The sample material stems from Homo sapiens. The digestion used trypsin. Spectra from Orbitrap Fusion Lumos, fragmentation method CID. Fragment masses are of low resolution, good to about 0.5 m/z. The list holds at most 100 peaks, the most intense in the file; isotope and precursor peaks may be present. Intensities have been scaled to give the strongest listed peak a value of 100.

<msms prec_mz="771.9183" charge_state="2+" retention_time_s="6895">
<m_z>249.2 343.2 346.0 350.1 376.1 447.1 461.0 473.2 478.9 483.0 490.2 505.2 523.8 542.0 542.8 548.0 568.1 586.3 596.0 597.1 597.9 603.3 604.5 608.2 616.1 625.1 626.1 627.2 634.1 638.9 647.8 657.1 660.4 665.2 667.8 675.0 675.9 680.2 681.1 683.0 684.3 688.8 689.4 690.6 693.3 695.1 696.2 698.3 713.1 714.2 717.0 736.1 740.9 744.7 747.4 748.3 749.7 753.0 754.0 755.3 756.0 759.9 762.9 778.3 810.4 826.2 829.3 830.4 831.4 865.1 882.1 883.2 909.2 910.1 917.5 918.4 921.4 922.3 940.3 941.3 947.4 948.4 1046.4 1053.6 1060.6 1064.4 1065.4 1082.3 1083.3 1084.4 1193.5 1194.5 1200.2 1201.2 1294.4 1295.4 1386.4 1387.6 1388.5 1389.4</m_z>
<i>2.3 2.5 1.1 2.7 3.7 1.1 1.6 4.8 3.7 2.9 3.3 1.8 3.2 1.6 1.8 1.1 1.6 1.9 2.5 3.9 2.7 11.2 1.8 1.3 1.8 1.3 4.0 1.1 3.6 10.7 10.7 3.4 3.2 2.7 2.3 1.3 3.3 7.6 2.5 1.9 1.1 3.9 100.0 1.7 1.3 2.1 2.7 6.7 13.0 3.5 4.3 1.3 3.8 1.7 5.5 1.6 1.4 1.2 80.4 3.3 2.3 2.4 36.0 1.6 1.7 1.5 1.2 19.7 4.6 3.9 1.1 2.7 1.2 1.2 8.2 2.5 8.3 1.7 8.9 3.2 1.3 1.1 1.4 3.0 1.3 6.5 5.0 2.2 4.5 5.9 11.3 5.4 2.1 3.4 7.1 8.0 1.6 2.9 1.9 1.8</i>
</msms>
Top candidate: [+229.1629]-LFIGGLSFETTE, probability 0.99
Explained intensity: 49%
From protein: Heterogeneous nuclear ribonucleoproteins A2/B1 (HNRNPA2B1, P22626)
Species: Homo sapiens
Measured neutral mass: 1541.822 Da
Explained peaks: y3 at 350.1, y4 at 478.9, y5 at 626.1, y6 at 713.1, y8 at 883.2, y9 at 940.3, b1 at 343.2, b2 at 490.2, b3 at 603.3, b4 at 660.4, b6 at 830.4, b7 at 917.5, b8 at 1064.4, b9 at 1193.5, b10 at 1294.4, y6-18 at 695.1, a5 at 689.4, precursor-18(2+) at 762.9, b3 13C at 604.5, y5 13C at 627.2, y6 13C at 714.2, b6 13C at 831.4, b7 13C at 918.4, y9 13C at 941.3, b8 13C at 1065.4, b9 13C at 1194.5